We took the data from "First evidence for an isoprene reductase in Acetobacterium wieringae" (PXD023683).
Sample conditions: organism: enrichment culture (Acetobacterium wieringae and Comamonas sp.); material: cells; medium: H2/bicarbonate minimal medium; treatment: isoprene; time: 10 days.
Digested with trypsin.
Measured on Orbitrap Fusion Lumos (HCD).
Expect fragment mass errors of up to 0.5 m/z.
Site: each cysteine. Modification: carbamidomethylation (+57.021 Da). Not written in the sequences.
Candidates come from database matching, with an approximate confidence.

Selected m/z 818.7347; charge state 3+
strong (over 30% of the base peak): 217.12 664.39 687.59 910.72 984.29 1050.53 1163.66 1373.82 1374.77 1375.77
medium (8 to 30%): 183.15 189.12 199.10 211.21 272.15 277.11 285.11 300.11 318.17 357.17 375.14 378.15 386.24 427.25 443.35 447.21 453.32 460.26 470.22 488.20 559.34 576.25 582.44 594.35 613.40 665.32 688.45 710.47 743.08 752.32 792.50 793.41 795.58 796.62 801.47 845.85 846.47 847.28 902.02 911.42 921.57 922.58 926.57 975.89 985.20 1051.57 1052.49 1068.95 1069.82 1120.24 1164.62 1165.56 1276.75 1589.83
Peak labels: 189.12 a2 | 199.10 b2-H2O | 217.12 b2 | 300.11 b3-H2O | 318.17 b3 | 357.17 b4-H2O | 375.14 b4 | 460.26 a5 | 470.22 b5-H2O | 488.20 b5 | 582.44 y10 2+ | 664.39 y6 | 687.59 y12 2+ | 743.08 y13-H2O 2+ | 752.32 y13 2+ | 792.50 y7 | 793.41 y7 M+1 | 795.58 y14 2+ | 845.85 y15 2+ | 910.72 y16 2+ | 921.57 y8 | 922.58 y8 M+1 | 984.29 y17 2+ | 1050.53 y9 | 1051.57 y9 M+1 | 1068.95 y19 2+ | 1163.66 y10 | 1164.62 y10 M+1 | 1276.75 y11 | 1373.82 y12 | 1374.77 y12 M+1 | 1589.83 y14
Candidates:
- SETGLFETSEPIIEEKPFGSEK: 99%
PTMs: none | Molecular formula: C109H168N24O40 | Calculated monoisotopic mass: 2453.1850 Da | Matched intensity: 68% | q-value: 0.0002 | Residues the ladder does not order: S1-E2, P17-K22